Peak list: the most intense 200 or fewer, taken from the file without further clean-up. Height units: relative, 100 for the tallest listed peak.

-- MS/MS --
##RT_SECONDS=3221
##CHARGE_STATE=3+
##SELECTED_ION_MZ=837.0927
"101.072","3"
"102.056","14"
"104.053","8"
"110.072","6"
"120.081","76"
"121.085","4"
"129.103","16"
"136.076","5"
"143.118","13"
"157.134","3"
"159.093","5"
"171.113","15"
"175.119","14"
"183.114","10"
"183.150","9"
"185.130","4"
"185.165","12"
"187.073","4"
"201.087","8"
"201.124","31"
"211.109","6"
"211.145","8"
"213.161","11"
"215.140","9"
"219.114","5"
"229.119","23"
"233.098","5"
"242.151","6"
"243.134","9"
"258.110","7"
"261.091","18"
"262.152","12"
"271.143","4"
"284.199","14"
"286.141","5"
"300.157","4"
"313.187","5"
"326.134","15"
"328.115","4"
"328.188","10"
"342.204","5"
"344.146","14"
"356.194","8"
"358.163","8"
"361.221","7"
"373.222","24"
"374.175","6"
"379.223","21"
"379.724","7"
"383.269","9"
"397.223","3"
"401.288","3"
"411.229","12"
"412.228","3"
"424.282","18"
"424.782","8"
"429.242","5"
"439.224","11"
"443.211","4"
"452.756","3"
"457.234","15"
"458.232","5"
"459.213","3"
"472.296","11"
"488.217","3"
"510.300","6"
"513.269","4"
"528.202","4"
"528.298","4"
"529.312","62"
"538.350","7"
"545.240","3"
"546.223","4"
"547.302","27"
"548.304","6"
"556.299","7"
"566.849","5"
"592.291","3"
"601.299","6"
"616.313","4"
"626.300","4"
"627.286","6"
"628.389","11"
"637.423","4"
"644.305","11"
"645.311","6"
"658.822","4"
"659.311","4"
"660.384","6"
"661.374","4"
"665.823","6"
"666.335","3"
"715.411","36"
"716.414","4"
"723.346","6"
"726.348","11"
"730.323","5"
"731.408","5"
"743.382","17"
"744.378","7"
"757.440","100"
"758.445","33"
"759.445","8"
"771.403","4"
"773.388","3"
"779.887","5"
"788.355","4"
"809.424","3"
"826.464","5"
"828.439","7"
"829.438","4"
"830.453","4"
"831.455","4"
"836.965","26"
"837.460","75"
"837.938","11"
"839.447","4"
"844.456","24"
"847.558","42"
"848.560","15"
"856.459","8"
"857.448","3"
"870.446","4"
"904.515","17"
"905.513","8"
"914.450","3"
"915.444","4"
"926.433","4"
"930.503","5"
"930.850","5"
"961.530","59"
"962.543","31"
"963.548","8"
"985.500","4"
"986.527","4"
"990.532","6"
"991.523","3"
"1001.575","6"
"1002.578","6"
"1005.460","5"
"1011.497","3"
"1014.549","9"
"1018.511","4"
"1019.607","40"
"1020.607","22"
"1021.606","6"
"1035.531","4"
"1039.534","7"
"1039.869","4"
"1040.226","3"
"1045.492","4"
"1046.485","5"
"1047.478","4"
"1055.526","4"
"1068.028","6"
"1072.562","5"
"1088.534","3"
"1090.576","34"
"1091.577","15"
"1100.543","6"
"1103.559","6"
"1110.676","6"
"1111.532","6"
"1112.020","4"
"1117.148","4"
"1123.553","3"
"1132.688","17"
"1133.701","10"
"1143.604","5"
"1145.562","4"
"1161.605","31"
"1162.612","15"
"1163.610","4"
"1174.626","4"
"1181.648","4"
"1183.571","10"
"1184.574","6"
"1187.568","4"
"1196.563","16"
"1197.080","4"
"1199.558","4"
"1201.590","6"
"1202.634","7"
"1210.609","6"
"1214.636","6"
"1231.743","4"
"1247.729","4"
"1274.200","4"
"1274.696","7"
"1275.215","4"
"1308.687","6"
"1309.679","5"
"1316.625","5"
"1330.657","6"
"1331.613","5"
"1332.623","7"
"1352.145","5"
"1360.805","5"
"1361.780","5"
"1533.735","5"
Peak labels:
mz,ion
175.12,y1
262.15,y2
361.22,y3
547.30,y4
660.38,y5
757.44,y6
379.22,y6 2+
904.52,y7
452.76,y7 2+
961.53,y8
1090.58,y9
1161.61,y10
1308.69,y11
261.09,b2
374.18,b3
488.22,b4
545.24,b5
644.31,b6
743.38,b7
856.46,b8
985.50,b9
1100.54,b10
1201.59,b11
1072.56,y9-H2O
1143.60,y10-H2O
626.30,b6-H2O
627.29,b6-NH3
726.35,b7-NH3
839.45,b8-NH3
1183.57,b11-H2O
1330.66,b12-H2O
1331.61,b12-NH3
233.10,a2
616.31,a6
258.11,int. AEG
271.14,int. NGV
342.20,int. VIE
358.16,int. IED
397.22,int. PIW
457.23,int. VIED
459.21,int. IEDT
102.06,immonium E
104.05,immonium M
120.08,immonium F
159.09,immonium W
121.09,immonium F M+1
379.72,y6 2+ M+1
548.30,y4 M+1
645.31,b6 M+1
758.45,y6 M+1
759.45,y6 M+2
905.51,y7 M+1
1091.58,y9 M+1
1162.61,y10 M+1
1163.61,y10 M+2
1184.57,b11-H2O M+1
1332.62,b12-NH3 M+1
Peptide call: MELNGVVIEDTFAEGFPIWVSR
Estimated probability: 99%
Elemental formula: C115H173N27O34S
Calculated mass: 2508.2359 Da
Mass error: +8.1 ppm
Explained intensity: 38%
Bonds covered: 20 of 21
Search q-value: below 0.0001
Protein: Formylmethanofuran--tetrahydromethanopterin formyltransferase (ftr, Q6LWU5)
Residues: 1-22
Protein's organism: Methanococcus maripaludis
Measured neutral mass: 2508.256 Da
Order not shown by the fragments: M1-E2
Likely interfering peptide: AVIVYDTMWHSTEKMASAIAEGLESVGVPTR (4+), giving b2 171.11, b3 284.20, y3 373.22, b4 383.27, y5 529.31, y7 715.41, y8 844.46, y12 1214.64

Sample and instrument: The study's record names Nitratidesulfovibrio vulgaris str. Hildenborough and Methanococcus maripaludis S2. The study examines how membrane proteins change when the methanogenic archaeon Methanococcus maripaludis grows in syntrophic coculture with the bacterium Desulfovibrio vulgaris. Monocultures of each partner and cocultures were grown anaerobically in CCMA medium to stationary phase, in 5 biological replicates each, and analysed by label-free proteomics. The sample: material: whole cells; medium: CCMA medium, anaerobic, 37 °C; time: stationary phase. Enzymatic digestion was performed using trypsin. Instrument = Orbitrap Exploris 480; fragmentation = HCD.